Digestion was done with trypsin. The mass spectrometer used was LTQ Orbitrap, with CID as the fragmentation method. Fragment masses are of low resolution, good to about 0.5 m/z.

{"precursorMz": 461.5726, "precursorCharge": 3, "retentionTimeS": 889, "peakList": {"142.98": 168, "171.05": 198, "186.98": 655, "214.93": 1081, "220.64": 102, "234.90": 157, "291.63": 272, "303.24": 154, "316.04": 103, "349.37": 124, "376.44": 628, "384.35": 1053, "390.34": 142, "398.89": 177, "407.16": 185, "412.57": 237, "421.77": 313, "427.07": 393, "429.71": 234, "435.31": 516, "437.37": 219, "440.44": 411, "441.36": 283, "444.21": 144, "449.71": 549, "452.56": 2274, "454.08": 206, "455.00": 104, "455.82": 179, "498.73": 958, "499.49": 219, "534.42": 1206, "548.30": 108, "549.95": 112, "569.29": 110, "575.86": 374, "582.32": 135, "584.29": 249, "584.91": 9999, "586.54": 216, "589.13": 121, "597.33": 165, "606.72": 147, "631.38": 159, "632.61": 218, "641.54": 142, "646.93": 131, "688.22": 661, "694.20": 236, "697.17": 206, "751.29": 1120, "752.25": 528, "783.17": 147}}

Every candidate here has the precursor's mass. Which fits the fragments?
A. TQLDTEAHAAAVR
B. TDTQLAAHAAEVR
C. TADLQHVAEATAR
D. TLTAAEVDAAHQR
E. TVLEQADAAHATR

D
The counts of b and y ions that match are 3 for A, 4 for B, 3 for C, 14 for D and 2 for E.

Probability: 99%
Marked peaks: 584.91 (y11++); 534.42 (y10++); 214.93 (b2); 384.35 (y11-H2O+++); 498.73 (y9++); 291.63 (y5++); 697.17 (y6)